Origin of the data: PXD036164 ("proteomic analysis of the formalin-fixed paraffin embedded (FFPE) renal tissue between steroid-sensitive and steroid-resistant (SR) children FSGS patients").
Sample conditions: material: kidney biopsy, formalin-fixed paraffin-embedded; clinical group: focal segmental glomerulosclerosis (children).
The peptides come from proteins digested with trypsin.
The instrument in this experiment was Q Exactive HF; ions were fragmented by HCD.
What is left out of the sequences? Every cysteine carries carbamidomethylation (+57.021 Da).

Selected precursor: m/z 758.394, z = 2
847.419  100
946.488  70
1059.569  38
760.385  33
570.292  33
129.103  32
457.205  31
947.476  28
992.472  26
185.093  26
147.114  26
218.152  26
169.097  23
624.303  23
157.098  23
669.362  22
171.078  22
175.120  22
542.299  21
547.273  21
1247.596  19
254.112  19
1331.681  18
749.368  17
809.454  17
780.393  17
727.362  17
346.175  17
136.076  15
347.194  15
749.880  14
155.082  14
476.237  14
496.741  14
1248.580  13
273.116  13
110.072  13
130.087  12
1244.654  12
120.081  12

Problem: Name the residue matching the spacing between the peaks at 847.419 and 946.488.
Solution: Here the gap is 99.069, a match for valine (V) with its residue mass of 99.068.

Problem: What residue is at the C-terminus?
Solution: K = lysine.

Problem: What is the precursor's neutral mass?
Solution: It comes to 1514.773 Da, via (m/z − 1.00728) × 2.

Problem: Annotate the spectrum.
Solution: y9 (847.42) | y10 (946.49) | y11 (1059.57) | y8 (760.39) | b6 (570.29) | y1-H2O (129.10) | b5 (457.21) | b2 (185.09) | y1 (147.11) | y2 (218.15) | a2 (157.10) | b7 (669.36) | a6 (542.30) | y5 (547.27) | b3-H2O (254.11) | y14 (1331.68) | y3 (347.19) | parent-NH3²⁺ (749.88) | y4 (476.24) | y1-NH3 (130.09) | y13 (1244.65)

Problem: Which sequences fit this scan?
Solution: {"PSSGQLVSGGVAEEAK": "99%"}

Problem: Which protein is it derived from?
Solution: 2-iminobutanoate/2-iminopropanoate deaminase (RIDA, P52758), residues 41 to 56.